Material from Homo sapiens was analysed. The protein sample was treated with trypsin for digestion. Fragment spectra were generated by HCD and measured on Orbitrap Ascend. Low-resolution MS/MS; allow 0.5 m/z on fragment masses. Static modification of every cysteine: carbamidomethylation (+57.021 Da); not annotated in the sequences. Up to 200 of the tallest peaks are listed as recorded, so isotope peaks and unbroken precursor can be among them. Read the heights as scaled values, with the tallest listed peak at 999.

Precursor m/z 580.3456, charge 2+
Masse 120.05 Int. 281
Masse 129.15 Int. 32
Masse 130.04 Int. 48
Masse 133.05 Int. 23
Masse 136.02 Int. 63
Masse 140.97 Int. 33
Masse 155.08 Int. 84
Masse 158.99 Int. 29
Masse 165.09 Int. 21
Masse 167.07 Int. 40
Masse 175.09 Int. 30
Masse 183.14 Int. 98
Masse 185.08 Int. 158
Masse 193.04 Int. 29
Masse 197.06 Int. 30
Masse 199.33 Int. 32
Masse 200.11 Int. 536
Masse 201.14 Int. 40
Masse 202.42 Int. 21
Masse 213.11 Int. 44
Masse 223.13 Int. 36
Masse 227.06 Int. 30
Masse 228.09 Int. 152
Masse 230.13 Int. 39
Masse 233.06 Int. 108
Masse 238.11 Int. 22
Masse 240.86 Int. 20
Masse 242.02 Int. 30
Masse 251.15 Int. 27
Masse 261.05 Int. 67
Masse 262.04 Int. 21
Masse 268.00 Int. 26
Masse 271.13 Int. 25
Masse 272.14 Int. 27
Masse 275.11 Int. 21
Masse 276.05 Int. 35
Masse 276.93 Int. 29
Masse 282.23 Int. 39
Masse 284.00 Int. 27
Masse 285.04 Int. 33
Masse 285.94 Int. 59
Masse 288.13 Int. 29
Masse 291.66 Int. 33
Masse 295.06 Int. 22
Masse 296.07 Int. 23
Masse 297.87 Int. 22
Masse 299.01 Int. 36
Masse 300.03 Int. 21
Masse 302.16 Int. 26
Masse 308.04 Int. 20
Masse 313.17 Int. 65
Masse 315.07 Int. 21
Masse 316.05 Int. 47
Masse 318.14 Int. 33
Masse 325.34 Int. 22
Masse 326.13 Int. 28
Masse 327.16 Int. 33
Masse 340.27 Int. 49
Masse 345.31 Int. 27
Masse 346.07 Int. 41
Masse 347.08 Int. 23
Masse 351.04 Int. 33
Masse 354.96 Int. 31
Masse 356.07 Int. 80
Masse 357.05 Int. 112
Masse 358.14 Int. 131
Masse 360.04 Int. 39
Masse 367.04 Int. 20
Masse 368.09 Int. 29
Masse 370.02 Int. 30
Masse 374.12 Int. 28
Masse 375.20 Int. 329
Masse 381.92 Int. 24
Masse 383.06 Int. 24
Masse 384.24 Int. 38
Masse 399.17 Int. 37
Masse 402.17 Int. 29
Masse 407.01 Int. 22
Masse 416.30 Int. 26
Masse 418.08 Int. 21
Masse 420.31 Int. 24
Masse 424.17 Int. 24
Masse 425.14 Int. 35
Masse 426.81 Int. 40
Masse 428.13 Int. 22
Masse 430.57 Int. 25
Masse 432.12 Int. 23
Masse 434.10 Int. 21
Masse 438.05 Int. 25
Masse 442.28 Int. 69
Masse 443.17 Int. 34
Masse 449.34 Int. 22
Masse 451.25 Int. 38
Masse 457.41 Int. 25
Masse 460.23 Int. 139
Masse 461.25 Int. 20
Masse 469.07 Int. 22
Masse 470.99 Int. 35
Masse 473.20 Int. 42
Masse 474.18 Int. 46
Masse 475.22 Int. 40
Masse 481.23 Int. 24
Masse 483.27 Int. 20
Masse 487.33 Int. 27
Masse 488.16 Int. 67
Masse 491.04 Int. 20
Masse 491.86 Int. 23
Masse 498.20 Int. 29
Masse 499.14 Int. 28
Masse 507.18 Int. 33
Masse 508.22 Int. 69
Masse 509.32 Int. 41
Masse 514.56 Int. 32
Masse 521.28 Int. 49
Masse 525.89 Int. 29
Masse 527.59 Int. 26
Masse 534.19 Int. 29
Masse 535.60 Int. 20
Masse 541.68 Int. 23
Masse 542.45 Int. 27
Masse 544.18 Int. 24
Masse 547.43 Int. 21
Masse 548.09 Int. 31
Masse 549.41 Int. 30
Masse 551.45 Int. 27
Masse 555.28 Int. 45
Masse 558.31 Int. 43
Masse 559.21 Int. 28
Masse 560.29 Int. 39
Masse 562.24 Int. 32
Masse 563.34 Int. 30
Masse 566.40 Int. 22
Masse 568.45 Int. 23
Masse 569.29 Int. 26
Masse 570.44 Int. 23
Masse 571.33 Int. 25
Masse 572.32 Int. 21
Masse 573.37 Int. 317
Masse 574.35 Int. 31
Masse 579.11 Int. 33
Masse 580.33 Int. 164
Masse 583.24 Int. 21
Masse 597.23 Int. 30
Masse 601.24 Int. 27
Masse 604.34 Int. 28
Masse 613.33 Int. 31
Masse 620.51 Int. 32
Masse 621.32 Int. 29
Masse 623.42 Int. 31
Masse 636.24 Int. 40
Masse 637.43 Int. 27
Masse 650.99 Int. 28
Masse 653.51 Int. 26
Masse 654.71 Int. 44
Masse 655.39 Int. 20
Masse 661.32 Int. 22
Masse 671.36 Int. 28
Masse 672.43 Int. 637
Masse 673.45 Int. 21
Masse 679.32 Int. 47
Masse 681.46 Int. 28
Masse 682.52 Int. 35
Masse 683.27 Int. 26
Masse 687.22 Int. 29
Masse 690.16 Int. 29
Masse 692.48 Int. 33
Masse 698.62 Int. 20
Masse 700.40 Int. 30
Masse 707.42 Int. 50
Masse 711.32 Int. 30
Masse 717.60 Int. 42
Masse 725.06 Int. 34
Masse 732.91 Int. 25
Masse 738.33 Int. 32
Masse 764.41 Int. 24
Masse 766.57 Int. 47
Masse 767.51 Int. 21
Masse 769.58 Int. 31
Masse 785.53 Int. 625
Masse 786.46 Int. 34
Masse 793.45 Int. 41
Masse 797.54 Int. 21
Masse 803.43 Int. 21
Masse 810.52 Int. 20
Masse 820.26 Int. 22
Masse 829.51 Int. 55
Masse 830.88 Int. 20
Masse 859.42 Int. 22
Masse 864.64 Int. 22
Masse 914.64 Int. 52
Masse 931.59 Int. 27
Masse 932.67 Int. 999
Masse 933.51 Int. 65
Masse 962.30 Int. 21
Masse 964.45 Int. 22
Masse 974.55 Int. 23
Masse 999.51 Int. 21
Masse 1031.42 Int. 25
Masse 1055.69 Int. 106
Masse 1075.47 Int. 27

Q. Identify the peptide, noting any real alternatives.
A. NLFLVIFQR(+10)
Probability correct: 99%
Runners-up: none close

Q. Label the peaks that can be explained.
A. 120.05 Imm-F, 185.08 y1, 200.11 a2, 228.09 b2, 313.17 y2, 357.05 b3-H2O, 358.14 b3-NH3, 375.20 b3, 460.23 y3, 461.25 y3 13C, 569.29 b5-H2O, 573.37 y4, 574.35 y4 13C, 672.43 y5, 673.45 y5 13C, 700.40 b6, 785.53 y6, 786.46 y6 13C, 829.51 b7-H2O, 932.67 y7, 933.51 y7 13C

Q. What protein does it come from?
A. Nuclear cap-binding protein subunit 1 (NCBP1, Q09161), residues 708 to 716.

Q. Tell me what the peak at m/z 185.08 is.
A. The peak at m/z 185.08 belongs to y1, i.e. the last residue (R), charge 1+.

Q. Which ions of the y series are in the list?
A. y1, y2, y3, y4, y5, y6 and y7.